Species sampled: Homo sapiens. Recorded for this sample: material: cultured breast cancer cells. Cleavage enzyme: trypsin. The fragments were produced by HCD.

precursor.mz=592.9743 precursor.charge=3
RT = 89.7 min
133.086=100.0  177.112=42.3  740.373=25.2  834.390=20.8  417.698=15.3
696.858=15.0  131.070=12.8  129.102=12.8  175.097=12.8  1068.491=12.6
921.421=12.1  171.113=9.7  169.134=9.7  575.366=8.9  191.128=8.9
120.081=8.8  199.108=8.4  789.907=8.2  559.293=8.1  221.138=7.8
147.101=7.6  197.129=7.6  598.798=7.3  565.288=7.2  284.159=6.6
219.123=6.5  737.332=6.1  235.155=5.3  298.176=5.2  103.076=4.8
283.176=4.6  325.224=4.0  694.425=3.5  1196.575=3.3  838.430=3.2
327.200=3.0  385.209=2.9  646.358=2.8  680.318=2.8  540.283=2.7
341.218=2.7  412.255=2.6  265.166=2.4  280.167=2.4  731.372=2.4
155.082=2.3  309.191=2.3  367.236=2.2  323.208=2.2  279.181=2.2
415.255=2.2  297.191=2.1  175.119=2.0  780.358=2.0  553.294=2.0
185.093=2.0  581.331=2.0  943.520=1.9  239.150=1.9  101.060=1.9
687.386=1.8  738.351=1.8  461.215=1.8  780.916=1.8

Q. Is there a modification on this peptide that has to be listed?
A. Nope.

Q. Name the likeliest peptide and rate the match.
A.
#1 TPVSPVKFSPGDFWGR: 99%

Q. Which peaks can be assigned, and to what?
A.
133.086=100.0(?)  177.112=42.3(?)  740.373=25.2(y13(2+))  834.390=20.8(y7)  417.698=15.3(y7(2+))
696.858=15.0(y12(2+))  131.070=12.8(?)  129.102=12.8(?)  175.097=12.8(?)  1068.491=12.6(y9)
921.421=12.1(y8)  171.113=9.7(a2)  169.134=9.7(?)  575.366=8.9(?)  191.128=8.9(?)
120.081=8.8(imm(F))  199.108=8.4(b2)  789.907=8.2(y14(2+))  559.293=8.1(y15(3+))  221.138=7.8(?)
147.101=7.6(?)  197.129=7.6(?)  598.798=7.3(y10(2+))  565.288=7.2(y4)  284.159=6.6(internal PVS)
219.123=6.5(?)  737.332=6.1(y6)  235.155=5.3(?)  298.176=5.2(b3)  103.076=4.8(?)
283.176=4.6(?)  325.224=4.0(internal PVK)  694.425=3.5(?)  1196.575=3.3(y10)  838.430=3.2(y15(2+))
327.200=3.0(?)  385.209=2.9(b4)  646.358=2.8(?)  680.318=2.8(y5)  540.283=2.7(?)
341.218=2.7(?)  412.255=2.6(internal SPVK)  265.166=2.4(?)  280.167=2.4(b3-18)  731.372=2.4(y13-18(2+))
155.082=2.3(?)  309.191=2.3(?)  367.236=2.2(?)  323.208=2.2(?)  279.181=2.2(?)
415.255=2.2(?)  297.191=2.1(?)  175.119=2.0(y1)  780.358=2.0(?)  553.294=2.0(?)
185.093=2.0(?)  581.331=2.0(b6)  943.520=1.9(b9)  239.150=1.9(?)  101.060=1.9(?)
687.386=1.8(?)  738.351=1.8(?)  461.215=1.8(y8(2+))  780.916=1.8(?)